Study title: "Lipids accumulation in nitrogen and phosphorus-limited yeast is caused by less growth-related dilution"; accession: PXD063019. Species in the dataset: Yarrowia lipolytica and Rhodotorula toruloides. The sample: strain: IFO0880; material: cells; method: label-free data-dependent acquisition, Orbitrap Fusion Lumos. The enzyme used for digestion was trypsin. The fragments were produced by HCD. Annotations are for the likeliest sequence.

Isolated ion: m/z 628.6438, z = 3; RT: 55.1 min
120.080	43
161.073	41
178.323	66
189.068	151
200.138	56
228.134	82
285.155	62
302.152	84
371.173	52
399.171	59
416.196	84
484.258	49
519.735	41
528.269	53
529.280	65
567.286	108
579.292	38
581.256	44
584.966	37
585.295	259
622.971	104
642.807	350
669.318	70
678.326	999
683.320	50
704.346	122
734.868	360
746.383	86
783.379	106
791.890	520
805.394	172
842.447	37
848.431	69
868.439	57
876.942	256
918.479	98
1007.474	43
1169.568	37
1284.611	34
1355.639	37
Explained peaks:
567.286  y5
704.346  y6 +H
805.394  y7 +T
918.479  y8 +L
528.269  y9^2 +H
585.295  y11^2 +GG
1284.611  y12 +D
642.807  y12^2
1355.639  y13 +A
678.326  y13^2
734.868  y14^2 +L
791.890  y15^2 +N
848.431  y16^2 +L
876.942  y17^2 +G
584.966  y17^3
189.068  b2 +MG
302.152  b3 +L
416.196  b4 +N
529.280  b5 +L
669.318  y13-H2O^2
783.379  y15-NH3^2
399.171  b4-NH3
161.073  a2
622.971  precursor-NH3^3
200.138  int. LN-CO
228.134  int. LN
285.155  int. GLN
Proposed sequence: MGLNLADGGHLTHGAYTR (99%)
Modified residues: none
Error: -0.7 ppm
Matched intensity: 87%
Backbone bonds with an ion: 12 of 17
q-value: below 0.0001
Source protein: glycine hydroxymethyltransferase (FGENESH: predicted gene_10.321, A0A0K3CKY5)
Species: Rhodotorula toruloides
Order not fixed by the main ion series: G14-R18